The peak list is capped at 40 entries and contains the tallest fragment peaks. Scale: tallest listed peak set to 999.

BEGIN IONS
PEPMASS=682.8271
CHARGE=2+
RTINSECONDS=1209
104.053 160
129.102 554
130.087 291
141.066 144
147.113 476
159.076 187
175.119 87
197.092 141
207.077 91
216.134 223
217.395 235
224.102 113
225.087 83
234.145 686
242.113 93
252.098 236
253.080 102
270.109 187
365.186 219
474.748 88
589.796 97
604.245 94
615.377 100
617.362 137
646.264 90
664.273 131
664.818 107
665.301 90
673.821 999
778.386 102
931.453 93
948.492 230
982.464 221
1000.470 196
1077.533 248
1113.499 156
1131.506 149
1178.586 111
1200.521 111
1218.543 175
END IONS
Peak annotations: y1 +K = 147.113, y2 +S = 234.145, y3 +M = 365.186, y6 +RQE = 778.386, y8 +GL = 948.492, y8++ = 474.748, y9 +E = 1077.533, y10 +T = 1178.586, y10++ = 589.796, b8 = 1000.470, b9 +M = 1131.506, b10 +S = 1218.543, y1-H2O = 129.102, y1-NH3 = 130.087, y2-H2O = 216.134, b2-H2O = 270.109, b8-H2O = 982.464, b9-H2O = 1113.499, b10-H2O = 1200.521, a1 = 159.076, prec-H2O++ = 673.821, imm(M) = 104.053
Top candidate: (cam)-ETEGLRQEMSK - about even; E(cam)TEGLRQEMSK - less likely

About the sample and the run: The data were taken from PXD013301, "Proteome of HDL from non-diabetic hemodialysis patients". Organism of origin: Homo sapiens. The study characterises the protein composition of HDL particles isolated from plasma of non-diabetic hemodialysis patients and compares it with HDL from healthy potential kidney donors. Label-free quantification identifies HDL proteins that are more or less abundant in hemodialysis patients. Conditions of this sample: material: HDL from plasma; clinical group: hemodialysis, non-diabetic. The proteins had been digested by trypsin. Recorded on Q Exactive.